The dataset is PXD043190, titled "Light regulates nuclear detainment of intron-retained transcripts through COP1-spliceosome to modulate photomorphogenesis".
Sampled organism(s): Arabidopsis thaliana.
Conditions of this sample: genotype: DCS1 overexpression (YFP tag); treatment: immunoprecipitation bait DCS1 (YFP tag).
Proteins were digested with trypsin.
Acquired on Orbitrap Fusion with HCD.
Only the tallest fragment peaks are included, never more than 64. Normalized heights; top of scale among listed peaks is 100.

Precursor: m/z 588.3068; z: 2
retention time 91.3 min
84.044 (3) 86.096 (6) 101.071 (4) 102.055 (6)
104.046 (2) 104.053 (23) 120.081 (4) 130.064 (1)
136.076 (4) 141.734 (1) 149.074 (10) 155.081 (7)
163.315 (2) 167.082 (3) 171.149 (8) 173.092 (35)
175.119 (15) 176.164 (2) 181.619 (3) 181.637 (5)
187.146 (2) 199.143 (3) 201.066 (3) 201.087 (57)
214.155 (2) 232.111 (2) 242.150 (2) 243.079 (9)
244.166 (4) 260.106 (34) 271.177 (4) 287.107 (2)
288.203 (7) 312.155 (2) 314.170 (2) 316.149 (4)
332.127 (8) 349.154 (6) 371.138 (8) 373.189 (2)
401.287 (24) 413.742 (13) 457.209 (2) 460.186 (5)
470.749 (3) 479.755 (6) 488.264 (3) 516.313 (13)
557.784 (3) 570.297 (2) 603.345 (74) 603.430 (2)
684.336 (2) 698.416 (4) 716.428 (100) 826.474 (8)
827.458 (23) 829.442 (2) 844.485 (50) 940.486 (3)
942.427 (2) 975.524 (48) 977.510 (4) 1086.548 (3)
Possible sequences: {"AEMQLSDLLR": "high"}
Mods: none
Molecular formula: C49H86N14O17S
Calculated mass: 1174.6016 Da
Precursor error: -2.2 ppm
Share of listed intensity explained: 83%
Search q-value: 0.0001
Measured neutral mass: 1174.599 Da
Termini: one end was not made by the enzyme
Identified fragments:
84.044 (3)[immonium E-H2O] 86.096 (6)[immonium L/I] 101.071 (4)[immonium Q] 102.055 (6)[immonium E]
104.046 (2)[?] 104.053 (23)[immonium M] 120.081 (4)[?] 130.064 (1)[?]
136.076 (4)[?] 141.734 (1)[?] 149.074 (10)[?] 155.081 (7)[?]
163.315 (2)[?] 167.082 (3)[?] 171.149 (8)[?] 173.092 (35)[a2]
175.119 (15)[y1] 176.164 (2)[?] 181.619 (3)[?] 181.637 (5)[?]
187.146 (2)[?] 199.143 (3)[?] 201.066 (3)[?] 201.087 (57)[b2]
214.155 (2)[int(QL-CO)] 232.111 (2)[int(MQ-CO)] 242.150 (2)[int(QL)] 243.079 (9)[?]
244.166 (4)[?] 260.106 (34)[int(MQ)] 271.177 (4)[y2-NH3] 287.107 (2)[?]
288.203 (7)[y2] 312.155 (2)[?] 314.170 (2)[?] 316.149 (4)[int(LSD)]
332.127 (8)[b3] 349.154 (6)[?] 371.138 (8)[?] 373.189 (2)[int(MQL)]
401.287 (24)[y3] 413.742 (13)[y7-H2O²⁺] 457.209 (2)[?] 460.186 (5)[b4]
470.749 (3)[?] 479.755 (6)[y8-NH3²⁺] 488.264 (3)[y8²⁺] 516.313 (13)[y4]
557.784 (3)[?] 570.297 (2)[?] 603.345 (74)[y5] 603.430 (2)[?]
684.336 (2)[?] 698.416 (4)[y6-H2O] 716.428 (100)[y6] 826.474 (8)[y7-H2O]
827.458 (23)[y7-NH3] 829.442 (2)[?] 844.485 (50)[y7] 940.486 (3)[?]
942.427 (2)[?] 975.524 (48)[y8] 977.510 (4)[?] 1086.548 (3)[?]